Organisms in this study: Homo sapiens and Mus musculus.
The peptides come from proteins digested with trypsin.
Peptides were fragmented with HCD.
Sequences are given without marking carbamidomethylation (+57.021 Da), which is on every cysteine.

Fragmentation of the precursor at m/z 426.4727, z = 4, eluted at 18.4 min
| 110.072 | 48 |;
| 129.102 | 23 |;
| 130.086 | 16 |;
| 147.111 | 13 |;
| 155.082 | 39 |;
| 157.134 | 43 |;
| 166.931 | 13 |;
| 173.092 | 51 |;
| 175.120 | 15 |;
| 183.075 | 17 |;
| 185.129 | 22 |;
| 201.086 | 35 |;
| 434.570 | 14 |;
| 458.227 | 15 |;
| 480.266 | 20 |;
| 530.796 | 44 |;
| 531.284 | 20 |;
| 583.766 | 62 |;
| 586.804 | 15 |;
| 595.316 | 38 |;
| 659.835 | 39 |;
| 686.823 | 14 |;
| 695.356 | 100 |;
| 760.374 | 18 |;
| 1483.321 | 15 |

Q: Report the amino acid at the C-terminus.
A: Lysine (K)

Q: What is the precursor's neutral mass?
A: 1701.862 Da, the result of (m/z minus 1.00728) times 4.

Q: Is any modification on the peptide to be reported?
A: Negative.

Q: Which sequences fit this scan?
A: LAEAEETARTAERQK
Certainty: 99%

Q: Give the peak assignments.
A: y1 at 147.11; y8^2+ at 480.27; y9^2+ at 530.80; y10^2+ at 595.32; y11^2+ at 659.84; y12^2+ at 695.36; b2 at 185.13; y1-H2O at 129.10; y1-NH3 at 130.09; y10-NH3^2+ at 586.80; a2 at 157.13; internal TA-H2O at 155.08; internal TA at 173.09; internal AE-H2O at 183.08; internal AE at 201.09

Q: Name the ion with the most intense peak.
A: At m/z 695.356: y12^2+, corresponding to the last 12 residues (AEETARTAERQK), charge 2+.

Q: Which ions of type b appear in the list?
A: b2.

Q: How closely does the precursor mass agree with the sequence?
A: m/z (calc) = 426.4734; error = -1.7 ppm.

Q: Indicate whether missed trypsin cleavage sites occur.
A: Total missed: 2 (after R9 and R13).